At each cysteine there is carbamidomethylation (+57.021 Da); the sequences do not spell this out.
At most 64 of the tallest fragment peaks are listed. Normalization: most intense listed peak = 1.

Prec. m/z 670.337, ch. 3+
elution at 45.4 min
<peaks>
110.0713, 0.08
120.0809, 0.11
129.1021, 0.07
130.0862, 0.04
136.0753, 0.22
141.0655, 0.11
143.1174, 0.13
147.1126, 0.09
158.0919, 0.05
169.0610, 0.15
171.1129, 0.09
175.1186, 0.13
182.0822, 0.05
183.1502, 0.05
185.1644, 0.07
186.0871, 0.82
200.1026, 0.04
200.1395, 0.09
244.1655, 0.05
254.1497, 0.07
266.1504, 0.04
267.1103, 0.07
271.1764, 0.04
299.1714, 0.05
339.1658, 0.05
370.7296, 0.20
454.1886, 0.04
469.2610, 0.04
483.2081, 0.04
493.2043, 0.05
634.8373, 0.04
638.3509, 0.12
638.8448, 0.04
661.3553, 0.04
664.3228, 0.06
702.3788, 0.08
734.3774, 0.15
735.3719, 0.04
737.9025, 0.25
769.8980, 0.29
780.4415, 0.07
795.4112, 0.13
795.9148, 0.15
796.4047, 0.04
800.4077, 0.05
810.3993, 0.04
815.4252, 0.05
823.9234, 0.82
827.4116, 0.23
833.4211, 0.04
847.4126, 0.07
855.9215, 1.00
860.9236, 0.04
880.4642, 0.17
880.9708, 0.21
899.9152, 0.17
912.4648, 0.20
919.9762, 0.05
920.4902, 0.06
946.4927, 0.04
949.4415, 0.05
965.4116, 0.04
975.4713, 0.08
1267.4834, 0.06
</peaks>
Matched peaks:
175.1186,y1
780.4415,y6
634.8373,y10++
734.3774,y12++
769.8980,y13++
827.4116,y14++
855.9215,y15++
912.4648,y16++
186.0871,b2
299.1714,b3
702.3788,y12-CH4SO++
737.9025,y13-CH4SO++
795.4112,y14-CH4SO++
823.9234,y15-CH4SO++
847.4126,y15-NH3++
880.4642,y16-CH4SO++
169.0610,b2-NH3
339.1658,b4-NH3
454.1886,b5-NH3
158.0919,a2
271.1764,a3
143.1174,int IG-CO
171.1129,int IG
200.1026,int AQ
120.0809,imm F
795.9148,y14-CH4SO++ iso1
880.9708,y16-CH4SO++ iso1
Match: ANIGDAQAM[Oxidation]GQRPITFFR 99%
Chemical formula: C87H137N27O26S
Theoretical neutral mass: 2007.9949 Da
Explained intensity: 69%
Cleavages seen: 8 of 17
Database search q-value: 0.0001
Protein: Alanine aminotransferase 1 (Gpt, Q8QZR5)
Residues: 66-83
Observed mass: 2007.989 Da

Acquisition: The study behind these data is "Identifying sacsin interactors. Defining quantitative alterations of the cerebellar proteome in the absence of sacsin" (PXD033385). Organisms in this study: Homo sapiens and Mus musculus. Recorded for this sample: strain: C57BL/6; material: cerebellum; genotype: Sacs knockout; extract: whole tissue lysate (8 M urea); method: Orbitrap Exploris 480. Proteins were cut into peptides with trypsin. The experiment used HCD for fragmentation.